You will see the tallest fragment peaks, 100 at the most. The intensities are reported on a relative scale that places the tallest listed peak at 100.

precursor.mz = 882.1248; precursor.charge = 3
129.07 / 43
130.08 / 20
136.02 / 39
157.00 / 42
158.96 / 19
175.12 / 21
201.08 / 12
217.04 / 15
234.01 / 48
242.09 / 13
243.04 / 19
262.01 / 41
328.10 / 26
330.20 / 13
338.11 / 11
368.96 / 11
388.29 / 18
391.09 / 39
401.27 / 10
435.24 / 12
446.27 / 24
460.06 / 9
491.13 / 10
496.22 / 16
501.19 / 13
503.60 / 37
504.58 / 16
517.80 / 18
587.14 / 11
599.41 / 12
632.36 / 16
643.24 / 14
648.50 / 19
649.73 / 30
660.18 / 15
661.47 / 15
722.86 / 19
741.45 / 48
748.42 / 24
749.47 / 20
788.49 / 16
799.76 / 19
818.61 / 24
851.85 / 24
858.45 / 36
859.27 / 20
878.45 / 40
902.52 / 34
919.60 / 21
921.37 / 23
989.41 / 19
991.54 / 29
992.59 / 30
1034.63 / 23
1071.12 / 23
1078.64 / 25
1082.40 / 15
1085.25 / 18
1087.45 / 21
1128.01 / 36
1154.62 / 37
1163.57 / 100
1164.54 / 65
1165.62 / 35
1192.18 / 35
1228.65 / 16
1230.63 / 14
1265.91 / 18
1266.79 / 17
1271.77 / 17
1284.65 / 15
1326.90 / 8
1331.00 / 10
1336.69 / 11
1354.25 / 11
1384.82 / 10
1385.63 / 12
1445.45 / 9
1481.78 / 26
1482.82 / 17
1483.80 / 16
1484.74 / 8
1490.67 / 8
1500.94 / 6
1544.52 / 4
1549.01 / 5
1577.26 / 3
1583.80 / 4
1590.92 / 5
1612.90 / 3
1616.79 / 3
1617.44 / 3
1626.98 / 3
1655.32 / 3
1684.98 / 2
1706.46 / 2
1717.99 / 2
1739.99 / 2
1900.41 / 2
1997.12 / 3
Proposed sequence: NFELFRNIEPTEYIDDLFKLK
Confidence in the match: almost certain, 99%
Alternative assignments: none in contention
Modified residues: none; Elemental formula: C124H186N28O36; Monoisotopic mass: 2643.3585 Da; Precursor mass error: -2.2 ppm; Share of listed intensity explained: 45%; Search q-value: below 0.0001; Protein's organism: Mus musculus; Residues the ladder does not order: F5-R6, T11-E12, L17-F18, K19-K21
Fragment annotation: 129.07 is y1-H2O; 136.02 is imm(Y); 234.01 is a2; 242.09 is y2-H2O; 243.04 is y2-NH3; 262.01 is b2; 388.29 is y3; 391.09 is b3; 496.22 is y8++; 517.80 is b8++; 648.50 is y5; 741.45 is y12++; 878.45 is y7; 919.60 is y15++; 921.37 is b7; 991.54 is y8; 1034.63 is b8; 1071.12 is y17++; 1128.01 is y18++; 1154.62 is y9; 1163.57 is b9; 1164.54 is b9 iso1; 1192.18 is y19++; 1265.91 is y20++; 1384.82 is y11; 1481.78 is y12; 1482.82 is y12 iso1; 1490.67 is b12

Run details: The biological material was derived from Mus musculus. Experimental condition: strain: Swiss; material: brain synaptic membrane fraction; time: postnatal day 15. Digested with trypsin. Acquired on Orbitrap Fusion with HCD. Fragment m/z values are accurate only to about 0.5.